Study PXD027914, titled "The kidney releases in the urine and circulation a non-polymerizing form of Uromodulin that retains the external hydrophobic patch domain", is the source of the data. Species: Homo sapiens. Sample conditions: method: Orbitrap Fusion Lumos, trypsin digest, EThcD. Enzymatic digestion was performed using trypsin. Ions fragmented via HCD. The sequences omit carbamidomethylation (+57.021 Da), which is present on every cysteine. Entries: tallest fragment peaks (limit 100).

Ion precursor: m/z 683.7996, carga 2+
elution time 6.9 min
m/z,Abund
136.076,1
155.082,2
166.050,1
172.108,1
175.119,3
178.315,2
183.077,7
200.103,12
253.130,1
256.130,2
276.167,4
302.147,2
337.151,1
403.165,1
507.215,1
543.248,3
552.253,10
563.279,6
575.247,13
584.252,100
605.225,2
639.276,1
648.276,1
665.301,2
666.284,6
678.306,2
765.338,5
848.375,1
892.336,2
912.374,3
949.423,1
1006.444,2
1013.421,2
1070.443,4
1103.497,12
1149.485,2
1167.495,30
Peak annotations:
y1: 175.119
y2: 276.167
y5: 563.279
y6: 678.306
y7: 765.338
y8: 912.374
y9: 1013.421
y9(2+): 507.215
y10: 1070.443
y11: 1167.495
y11(2+): 584.252
y12(2+): 648.276
b2: 200.103
y8-CH4SO: 848.375
y9-CH4SO: 949.423
y10-CH4SO: 1006.444
y11-CH4SO: 1103.497
y11-H2O: 1149.485
y11-CH4SO(2+): 552.253
y11-H2O(2+): 575.247
y12-H2O(2+): 639.276
b2-NH3: 183.077
b4-NH3: 337.151
a2: 172.108
PG internal: 155.082
PGT internal: 256.130
PGTM[Oxidation] internal: 403.165
PGTM[Oxidation]SN[Deamidated] internal: 605.225
Match: AQPGTM[Oxidation]SN[Deamidated]GTETR
Estimated confidence: very high
Next best: n/a
Modifications: oxidation on M6 and deamidation on N8; Chemical formula: C52H87N17O24S; Intensity explained: 92%; From protein: Sushi domain-containing protein 2 (SUSD2, Q9UGT4); Organism: Homo sapiens; Measured neutral mass: 1365.585 Da; Residues the ladder does not order: G9-E11